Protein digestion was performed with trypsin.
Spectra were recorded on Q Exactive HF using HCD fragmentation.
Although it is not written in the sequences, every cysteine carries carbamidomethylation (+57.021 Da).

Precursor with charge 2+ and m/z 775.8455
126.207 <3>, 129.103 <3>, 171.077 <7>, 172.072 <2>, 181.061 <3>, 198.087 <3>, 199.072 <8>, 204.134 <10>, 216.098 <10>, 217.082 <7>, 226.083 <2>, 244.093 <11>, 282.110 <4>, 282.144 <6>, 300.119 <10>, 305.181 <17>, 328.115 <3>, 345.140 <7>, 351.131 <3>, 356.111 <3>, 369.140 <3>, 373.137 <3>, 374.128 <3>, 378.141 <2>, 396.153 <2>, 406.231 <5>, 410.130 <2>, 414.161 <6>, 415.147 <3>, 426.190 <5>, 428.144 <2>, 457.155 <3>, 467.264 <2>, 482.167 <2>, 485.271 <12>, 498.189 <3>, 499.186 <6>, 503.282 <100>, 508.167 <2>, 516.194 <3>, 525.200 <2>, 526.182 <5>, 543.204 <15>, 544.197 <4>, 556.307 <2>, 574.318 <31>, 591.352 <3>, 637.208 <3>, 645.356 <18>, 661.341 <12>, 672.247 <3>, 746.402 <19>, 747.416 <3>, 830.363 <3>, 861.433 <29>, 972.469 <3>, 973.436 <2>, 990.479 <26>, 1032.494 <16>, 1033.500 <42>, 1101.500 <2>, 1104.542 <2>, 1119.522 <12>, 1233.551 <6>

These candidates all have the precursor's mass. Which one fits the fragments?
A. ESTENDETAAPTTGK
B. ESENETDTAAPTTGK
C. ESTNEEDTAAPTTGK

The answer is ESTNEEDTAAPTTGK, option C.

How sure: near certain, 99%
Annotated peaks: y2 +GK 204.134; y3 +T 305.181; y4 +T 406.231; y5 +P 503.282; y6 +A 574.318; y7 +A 645.356; y8 +T 746.402; y9 +D 861.433; y10 +E 990.479; y11 +E 1119.522; y12 +N 1233.551; b2 +ES 217.082; y1-H2O 129.103; y5-H2O 485.271; y6-H2O 556.307; y10-H2O 972.469; y10-NH3 973.436; y11-H2O 1101.500; b2-H2O 199.072; b3-H2O 300.119; b4-H2O 414.161; b4-NH3 415.147; b5-H2O 543.204; b5-NH3 544.197; b6-H2O 672.247; TN-H2O internal 198.087; TN internal 216.098; NE-H2O internal 226.083; NE internal 244.093; TNE internal 345.140; NEE internal 373.137